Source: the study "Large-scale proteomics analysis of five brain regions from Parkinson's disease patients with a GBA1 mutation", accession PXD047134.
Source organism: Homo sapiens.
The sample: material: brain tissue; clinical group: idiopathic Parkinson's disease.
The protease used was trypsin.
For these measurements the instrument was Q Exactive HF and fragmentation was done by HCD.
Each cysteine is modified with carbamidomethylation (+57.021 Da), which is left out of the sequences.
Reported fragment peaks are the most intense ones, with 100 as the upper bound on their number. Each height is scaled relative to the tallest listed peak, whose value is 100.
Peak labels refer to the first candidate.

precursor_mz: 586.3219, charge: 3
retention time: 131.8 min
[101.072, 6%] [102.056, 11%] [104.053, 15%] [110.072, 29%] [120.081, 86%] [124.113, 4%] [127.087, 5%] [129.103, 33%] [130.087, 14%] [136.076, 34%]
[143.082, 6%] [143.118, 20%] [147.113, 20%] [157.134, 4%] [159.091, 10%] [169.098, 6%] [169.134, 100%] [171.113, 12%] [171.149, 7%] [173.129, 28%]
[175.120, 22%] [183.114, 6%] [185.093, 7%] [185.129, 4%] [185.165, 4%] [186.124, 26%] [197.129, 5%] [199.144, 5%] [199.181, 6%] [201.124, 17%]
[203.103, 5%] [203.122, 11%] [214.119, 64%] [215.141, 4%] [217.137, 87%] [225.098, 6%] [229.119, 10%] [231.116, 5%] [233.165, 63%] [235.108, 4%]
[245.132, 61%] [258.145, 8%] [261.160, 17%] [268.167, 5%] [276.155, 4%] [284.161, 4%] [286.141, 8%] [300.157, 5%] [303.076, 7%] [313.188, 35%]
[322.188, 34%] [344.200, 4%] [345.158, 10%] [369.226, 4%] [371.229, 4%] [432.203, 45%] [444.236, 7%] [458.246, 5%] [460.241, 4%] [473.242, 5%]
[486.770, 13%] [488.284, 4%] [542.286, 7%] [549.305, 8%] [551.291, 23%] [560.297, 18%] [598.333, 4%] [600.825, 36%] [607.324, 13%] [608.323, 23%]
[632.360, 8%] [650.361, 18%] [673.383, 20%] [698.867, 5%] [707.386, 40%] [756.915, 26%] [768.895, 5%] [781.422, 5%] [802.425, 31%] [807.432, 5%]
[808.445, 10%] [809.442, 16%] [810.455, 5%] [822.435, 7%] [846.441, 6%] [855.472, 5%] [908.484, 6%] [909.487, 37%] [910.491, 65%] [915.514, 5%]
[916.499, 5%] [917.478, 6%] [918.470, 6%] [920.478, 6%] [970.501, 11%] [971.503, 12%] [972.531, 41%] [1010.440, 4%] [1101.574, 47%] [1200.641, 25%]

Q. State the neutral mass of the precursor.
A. (m/z − 1.00728) × 3 = 1755.944 Da.

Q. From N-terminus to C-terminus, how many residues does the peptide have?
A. Number of residues: 15.

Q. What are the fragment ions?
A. y1 = 175.120 | y3 = 432.203 | y4 = 560.297 | y5 = 673.383 | y6 = 802.425 | y7 = 915.514 | y8 = 972.531 | y8++ = 486.770 | y9 = 1101.574 | y9++ = 551.291 | y10 = 1200.641 | y10++ = 600.825 | y11++ = 650.361 | y12++ = 707.386 | y13++ = 756.915 | y14++ = 822.435 | b2 = 245.132 | b3 = 344.200 | b4 = 458.246 | y9-H2O++ = 542.286 | y12-NH3++ = 698.867 | a2 = 217.137 | VEG internal = 286.141 | EGI internal = 300.157 | VNV internal = 313.188 | MVN internal = 345.158 | ELK internal = 371.229 | immonium E = 102.056 | immonium M = 104.053

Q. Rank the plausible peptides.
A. LMVNVVEGIELKPCR, 99%